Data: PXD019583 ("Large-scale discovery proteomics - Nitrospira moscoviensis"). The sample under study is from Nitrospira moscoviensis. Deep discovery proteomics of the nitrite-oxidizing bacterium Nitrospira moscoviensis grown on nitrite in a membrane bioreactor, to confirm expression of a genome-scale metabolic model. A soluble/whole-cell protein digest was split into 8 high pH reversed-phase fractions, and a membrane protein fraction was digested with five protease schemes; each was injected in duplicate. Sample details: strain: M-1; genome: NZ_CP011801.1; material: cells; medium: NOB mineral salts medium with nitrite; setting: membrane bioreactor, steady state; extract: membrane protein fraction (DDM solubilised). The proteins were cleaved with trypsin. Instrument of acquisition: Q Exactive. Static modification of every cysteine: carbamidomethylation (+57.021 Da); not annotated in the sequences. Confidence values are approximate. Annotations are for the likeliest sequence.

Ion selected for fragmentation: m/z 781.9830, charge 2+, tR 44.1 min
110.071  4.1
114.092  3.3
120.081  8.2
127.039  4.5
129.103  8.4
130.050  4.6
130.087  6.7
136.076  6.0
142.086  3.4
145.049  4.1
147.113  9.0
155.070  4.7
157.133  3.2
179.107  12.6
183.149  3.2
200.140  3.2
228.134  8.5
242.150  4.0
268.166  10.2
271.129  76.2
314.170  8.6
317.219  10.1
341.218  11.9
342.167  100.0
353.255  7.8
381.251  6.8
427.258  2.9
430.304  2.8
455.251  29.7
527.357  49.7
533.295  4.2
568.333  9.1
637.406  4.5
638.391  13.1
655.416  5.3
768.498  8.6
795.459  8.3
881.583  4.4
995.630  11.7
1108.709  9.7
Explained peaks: 147.113 is y1; 317.219 is y3; 430.304 is y4; 527.357 is y5; 655.416 is y6; 768.498 is y7; 881.583 is y8; 995.630 is y9; 1108.709 is y10; 142.086 is b1; 271.129 is b2; 342.167 is b3; 455.251 is b4; 568.333 is b5; 795.459 is b7; 129.103 is y1-H2O; 130.087 is y1-NH3; 638.391 is y6-NH3; 114.092 is a1; 314.170 is a3; 427.258 is a4; 200.140 is internal-IN-CO; 228.134 is internal-IN; 242.150 is internal-LQ; 268.166 is internal-PLG; 341.218 is internal-IIN; 381.251 is internal-PLGI
Match: [Formyl]-IEAIINLLQPLGIK
Posterior probability: 90%
PTMs: formylation on the N-terminus; Chemical formula: C73H127N17O20; Calculated mass: 1561.9443 Da; Precursor mass error: +4.6 ppm; Share of listed intensity explained: 86%; Bonds covered: 12 of 13; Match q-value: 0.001; Protein match: Acetolactate synthase small subunit (ilvH, A0A0K2G8V2); Protein's organism: Nitrospira moscoviensis; Measured neutral mass: 1561.951 Da; Order not fixed by the main ion series: G12-I13